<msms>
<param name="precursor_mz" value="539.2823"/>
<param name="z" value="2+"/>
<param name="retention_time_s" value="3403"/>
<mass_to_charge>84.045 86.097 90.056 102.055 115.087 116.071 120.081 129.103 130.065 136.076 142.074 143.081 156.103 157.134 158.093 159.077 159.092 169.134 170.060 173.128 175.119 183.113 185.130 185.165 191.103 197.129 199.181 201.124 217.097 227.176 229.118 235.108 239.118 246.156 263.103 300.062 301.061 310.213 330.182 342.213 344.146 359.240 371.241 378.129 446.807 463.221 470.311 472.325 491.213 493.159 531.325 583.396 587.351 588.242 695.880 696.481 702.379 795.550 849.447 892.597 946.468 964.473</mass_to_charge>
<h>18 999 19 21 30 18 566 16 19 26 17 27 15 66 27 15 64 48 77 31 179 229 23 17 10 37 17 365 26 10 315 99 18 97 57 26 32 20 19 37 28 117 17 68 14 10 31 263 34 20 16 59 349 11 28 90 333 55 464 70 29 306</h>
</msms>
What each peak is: 175.119 y(1) +R, 246.156 y(2) +A, 359.240 y(3) +L, 472.325 y(4) +L, 587.351 y(5) +D, 702.379 y(6) +D, 849.447 y(7) +F, 964.473 y(8) +D, 229.118 b(2) +LD, 491.213 b(4) +FD, 158.093 y(1)-NH3, 342.213 y(3)-NH3, 946.468 y(8)-H2O, 201.124 a(2), 463.221 a(4), 157.134 internal LA-CO, 185.130 internal LA, 199.181 internal LL-CO, 227.176 internal LL, 235.108 internal DF-CO, 263.103 internal DF, 344.146 internal DDL, 378.129 internal DFD, 493.159 internal DFDD, 86.097 immonium L/I, 120.081 immonium F
Best hit: LDFDDLLAR (secure, 99%)
Modified residues: none | Formula: C48H76N12O16 | Monoisotopic mass: 1076.5502 Da | Bonds covered: 8 of 8 | Source protein: Electron transfer oxidoreductase (FRAAL1031, Q0RRW9) | Location: 118-126 | Precursor neutral mass: 1076.550 Da | Order not fixed by the main ion series: none

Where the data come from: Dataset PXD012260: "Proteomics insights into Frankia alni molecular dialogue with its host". Sample: Frankia alni ACN14a. Proteins briefly run into SDS-PAGE, excised as a single band, trypsin-digested; peptides analysed by nanoLC-MS/MS on a Q Exactive HF. The sample: strain: ACN14a. The digest was prepared with trypsin.